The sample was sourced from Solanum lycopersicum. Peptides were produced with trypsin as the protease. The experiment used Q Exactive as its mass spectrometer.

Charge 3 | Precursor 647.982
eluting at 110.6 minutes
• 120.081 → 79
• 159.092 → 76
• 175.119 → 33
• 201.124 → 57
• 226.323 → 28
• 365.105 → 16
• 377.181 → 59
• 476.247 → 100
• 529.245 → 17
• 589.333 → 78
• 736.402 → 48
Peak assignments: 120.081 is imm F, 159.092 is imm W, 175.119 is y1, 201.124 is a2, 377.181 is y3, 476.247 is y4, 529.245 is b4, 589.333 is y5, 736.402 is y6
Sequences that fit:
  DIWNFISNDTFLVSDR | 90%
Chemical formula: C88H128N22O28
Calculated mass: 1940.9268 Da
Explained intensity: 93%
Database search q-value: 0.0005
From protein: Acetyl-coenzyme A carboxylase carboxyl transferase subunit beta, chloroplastic (accD, Q2MI91)
Taxon: Solanum lycopersicum
Stretches of unproven order: D1-N4, F5-T10, S14-D15